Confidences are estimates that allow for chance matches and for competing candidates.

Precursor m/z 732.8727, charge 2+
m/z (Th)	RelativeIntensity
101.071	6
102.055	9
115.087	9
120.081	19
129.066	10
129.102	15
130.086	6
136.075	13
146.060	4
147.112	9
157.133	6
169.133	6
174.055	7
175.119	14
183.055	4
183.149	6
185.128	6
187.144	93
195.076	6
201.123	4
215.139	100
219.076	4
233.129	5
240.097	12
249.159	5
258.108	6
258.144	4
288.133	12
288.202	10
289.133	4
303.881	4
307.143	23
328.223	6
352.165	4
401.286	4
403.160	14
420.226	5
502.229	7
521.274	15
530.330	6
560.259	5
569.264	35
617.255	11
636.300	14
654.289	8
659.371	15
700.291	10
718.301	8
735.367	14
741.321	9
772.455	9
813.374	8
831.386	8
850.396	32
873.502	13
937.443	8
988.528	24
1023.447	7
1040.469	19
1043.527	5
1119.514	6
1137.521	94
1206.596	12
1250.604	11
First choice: TIIPW[Trp->Kynurenin]DVDTIC[Carbamidomethyl]K, 0.90
Modified residues: oxidation to kynurenine on W5 and carbamidomethylation on C11; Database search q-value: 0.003; From protein: 2-oxoisovalerate dehydrogenase subunit beta, mitochondrial (BCKDHB, P21953); Location: 306-317; Order taken from the database: T1-I2
Annotated peaks: 215.139 = b2 | 1137.521 = y9 | 187.144 = a2 | 569.264 = y9^2 | 850.396 = y7 | 307.143 = y2 | 1040.469 = y8 | 129.102 = y1-H2O | 521.274 = y4 | 403.160 = internal PW[Trp->Kynurenin]D | 735.367 = y6 | 636.300 = y5 | 288.133 = internal PW[Trp->Kynurenin] | 1250.604 = y10 | 617.255 = internal PW[Trp->Kynurenin]DVD | 147.112 = y1 | 718.301 = internal PW[Trp->Kynurenin]DVDT | 502.229 = internal PW[Trp->Kynurenin]DV | 1023.447 = y8-NH3 | 1119.514 = y9-H2O | 130.086 = y1-NH3 | 328.223 = b3 | 560.259 = y9-H2O^2 | 420.226 = y3 | 289.133 = y2-H2O

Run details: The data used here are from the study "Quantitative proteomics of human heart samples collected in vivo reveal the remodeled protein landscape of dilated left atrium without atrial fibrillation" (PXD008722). Organism(s): Homo sapiens. The protease used was trypsin. Instrument: Q Exactive, HCD.